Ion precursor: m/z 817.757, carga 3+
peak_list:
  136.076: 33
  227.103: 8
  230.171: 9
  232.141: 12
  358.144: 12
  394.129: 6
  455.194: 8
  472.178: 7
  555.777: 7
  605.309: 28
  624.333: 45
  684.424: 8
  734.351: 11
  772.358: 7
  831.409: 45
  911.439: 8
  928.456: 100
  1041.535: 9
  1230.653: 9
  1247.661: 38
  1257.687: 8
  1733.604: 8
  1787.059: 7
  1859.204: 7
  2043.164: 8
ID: [TMT6plex]-RTTLC[Carbamidomethyl]GTLDYLPPEMIEGR
Match probability: 90%
Competing matches: none found
Chemical formula: C103[13C]4H176N27[15N]O33S2; Monoisotopic mass: 2450.2501 Da; Matched intensity: 84%; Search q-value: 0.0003; Protein: Aurora kinase A (AURKA, O14965); Precursor neutral mass: 2450.249 Da; Residues whose order the peaks leave open: R1-D9, M15-E17, G18-R19
Matched peaks:
| m/z | ion |
|---|---|
| 136.076 | Imm-Y |
| 227.103 | internal PE |
| 230.171 | intact tag |
| 232.141 | y(2) |
| 358.144 | internal PEM |
| 455.194 | internal PPEM |
| 605.309 | y(5) |
| 624.333 | b(9)²⁺ |
| 684.424 | b(4)-NH3 |
| 734.351 | y(6) |
| 831.409 | y(7) |
| 911.439 | y(8)-NH3 |
| 928.456 | y(8) |
| 1041.535 | y(9) |
| 1247.661 | b(9) |

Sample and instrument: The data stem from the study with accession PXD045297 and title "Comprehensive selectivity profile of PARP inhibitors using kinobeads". The specimen is from Homo sapiens. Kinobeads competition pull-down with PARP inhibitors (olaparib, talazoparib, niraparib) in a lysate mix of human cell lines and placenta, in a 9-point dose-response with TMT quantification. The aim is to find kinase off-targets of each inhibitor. Sample details: material: lysate mix of HEK293, K-562, HepG2 cells and placenta; method: kinobeads pull-down, TMT labelled. Protein cleavage by trypsin.